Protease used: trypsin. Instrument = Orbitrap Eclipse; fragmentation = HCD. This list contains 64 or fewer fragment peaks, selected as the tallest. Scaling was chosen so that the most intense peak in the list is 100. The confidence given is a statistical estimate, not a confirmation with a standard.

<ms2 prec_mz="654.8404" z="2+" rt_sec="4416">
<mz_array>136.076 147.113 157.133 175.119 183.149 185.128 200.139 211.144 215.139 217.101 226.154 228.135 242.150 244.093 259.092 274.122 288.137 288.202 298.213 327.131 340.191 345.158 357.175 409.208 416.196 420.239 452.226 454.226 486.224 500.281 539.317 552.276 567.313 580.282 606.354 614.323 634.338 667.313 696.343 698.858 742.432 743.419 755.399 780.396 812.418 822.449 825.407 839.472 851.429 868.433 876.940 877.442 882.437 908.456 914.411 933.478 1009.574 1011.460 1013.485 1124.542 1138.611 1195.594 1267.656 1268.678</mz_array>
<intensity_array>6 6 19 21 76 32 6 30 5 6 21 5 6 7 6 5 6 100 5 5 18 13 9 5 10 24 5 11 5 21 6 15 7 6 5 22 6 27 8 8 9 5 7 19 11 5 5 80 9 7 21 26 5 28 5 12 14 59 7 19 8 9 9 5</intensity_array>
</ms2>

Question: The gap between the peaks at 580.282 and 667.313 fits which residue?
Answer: Here the gap is 87.031, a match for serine (S) with its residue mass of 87.032.

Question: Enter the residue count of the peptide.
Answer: Residues: 12.

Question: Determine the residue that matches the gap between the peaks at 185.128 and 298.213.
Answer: The distance between the peaks is 113.085, which fits the residue mass of leucine or isoleucine (L/I), 113.084.

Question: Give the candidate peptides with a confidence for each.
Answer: IAICGAISQYNR
Assignment confidence: secure

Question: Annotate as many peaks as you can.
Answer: imm Y = 136.076, a_2 = 157.133, y_1 = 175.119, b_2 = 185.128, int(GAI) = 242.150, int(ICG) = 274.122, int(AIC) = 288.137, b_3 = 298.213, int(AICG) = 345.158, y_3 = 452.226, y_4 = 580.282, y_5 = 667.313, y_6 = 780.396, y_7 = 851.429, y_8 = 908.456, y_9 = 1011.460, y_10 = 1124.542, y_11 = 1195.594

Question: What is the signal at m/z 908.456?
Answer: That peak, m/z 908.456, is y_8: the last 8 residues (GAISQYNR), charge 1+.